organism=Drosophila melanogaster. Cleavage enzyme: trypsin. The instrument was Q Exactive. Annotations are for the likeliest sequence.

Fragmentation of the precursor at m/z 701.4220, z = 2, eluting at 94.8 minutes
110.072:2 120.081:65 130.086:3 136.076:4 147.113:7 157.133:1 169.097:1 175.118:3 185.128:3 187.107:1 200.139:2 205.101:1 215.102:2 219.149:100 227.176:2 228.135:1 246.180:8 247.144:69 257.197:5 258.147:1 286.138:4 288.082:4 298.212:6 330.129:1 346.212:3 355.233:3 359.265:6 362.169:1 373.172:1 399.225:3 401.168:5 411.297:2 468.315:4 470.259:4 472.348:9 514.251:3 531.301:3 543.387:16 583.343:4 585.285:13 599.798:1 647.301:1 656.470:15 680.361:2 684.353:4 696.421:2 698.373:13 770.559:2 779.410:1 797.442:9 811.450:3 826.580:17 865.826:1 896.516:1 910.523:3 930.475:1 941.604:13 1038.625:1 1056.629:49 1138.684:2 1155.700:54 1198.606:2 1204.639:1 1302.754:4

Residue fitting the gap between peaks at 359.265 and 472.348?
Observed 113.083, residue mass 113.084, matched to leucine or isoleucine (L/I).

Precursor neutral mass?
1400.829 Da, obtained as 2 × (m/z − 1.00728).

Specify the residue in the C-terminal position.
Lysine, i.e. K.

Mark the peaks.
147.113 [y1 +K], 246.180 [y2 +V], 359.265 [y3 +I], 472.348 [y4 +L], 543.387 [y5 +A], 656.470 [y6 +I], 826.580 [y8 +GL], 941.604 [y9 +D], 1056.629 [y10 +D], 1155.700 [y11 +V], 1302.754 [y12 +F], 247.144 [b2 +VF], 346.212 [b3 +V], 130.086 [y1-17], 1038.625 [y10-18], 219.149 [a2], 157.133 [internal IA-28], 185.128 [internal IA], 187.107 [internal VD-28], 215.102 [internal VD], 227.176 [internal LI], 286.138 [internal DGL], 288.082 [internal DDG], 298.212 [internal LIA], 330.129 [internal VDD], 355.233 [internal GLIA], 362.169 [internal FVD], 399.225 [internal DGLI], 401.168 [internal DDGL], 411.297 [internal LIAL], 120.081 [Imm-F]

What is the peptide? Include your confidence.
VFVDDGLIALIVK, very strong, 99%

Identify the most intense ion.
mz=219.149; ion=a2; description=the first 2 residues (VF), charge 1+, minus CO

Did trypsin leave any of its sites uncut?
None were missed.

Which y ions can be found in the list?
y1, y2, y3, y4, y5, y6, y8, y9, y10, y11 and y12.

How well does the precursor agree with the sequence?
The calculated m/z equals 701.4212; accordingly, the error equals +1.1 ppm.